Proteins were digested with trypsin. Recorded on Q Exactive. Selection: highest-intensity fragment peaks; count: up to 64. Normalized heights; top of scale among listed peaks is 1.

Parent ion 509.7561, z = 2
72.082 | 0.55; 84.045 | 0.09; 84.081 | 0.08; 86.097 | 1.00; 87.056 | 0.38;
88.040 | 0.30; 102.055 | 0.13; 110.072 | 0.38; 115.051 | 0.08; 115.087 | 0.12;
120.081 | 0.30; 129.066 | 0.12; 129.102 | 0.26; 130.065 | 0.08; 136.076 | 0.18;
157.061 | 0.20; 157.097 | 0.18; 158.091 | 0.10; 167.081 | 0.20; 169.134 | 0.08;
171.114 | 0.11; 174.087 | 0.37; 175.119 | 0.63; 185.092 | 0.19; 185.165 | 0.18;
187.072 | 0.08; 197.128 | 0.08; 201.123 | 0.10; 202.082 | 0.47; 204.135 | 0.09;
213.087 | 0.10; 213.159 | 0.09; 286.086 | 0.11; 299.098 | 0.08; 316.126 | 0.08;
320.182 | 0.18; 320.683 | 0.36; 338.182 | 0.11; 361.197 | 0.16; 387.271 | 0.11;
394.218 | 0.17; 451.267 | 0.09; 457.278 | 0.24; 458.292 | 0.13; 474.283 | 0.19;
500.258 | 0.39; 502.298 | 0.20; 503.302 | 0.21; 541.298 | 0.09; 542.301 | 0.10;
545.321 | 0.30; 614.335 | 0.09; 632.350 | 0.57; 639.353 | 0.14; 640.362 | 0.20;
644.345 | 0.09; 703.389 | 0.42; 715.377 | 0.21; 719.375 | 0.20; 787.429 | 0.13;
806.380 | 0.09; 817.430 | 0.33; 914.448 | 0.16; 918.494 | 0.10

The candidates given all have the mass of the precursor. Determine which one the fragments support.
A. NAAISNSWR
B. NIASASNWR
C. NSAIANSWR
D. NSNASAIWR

D fits best. The matched b and y ions number 2 for A, 2 for B, 4 for C and 9 for D.

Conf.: 99%
Peak annotations:
86.097: imm L/I
87.056: a1
158.091: y1-NH3
174.087: a2
175.119: y1
202.082: b2
299.098: b3-NH3
316.126: b3
361.197: y2
474.283: y3
545.321: y4
614.335: y5-H2O
632.350: y5
703.389: y6
817.430: y7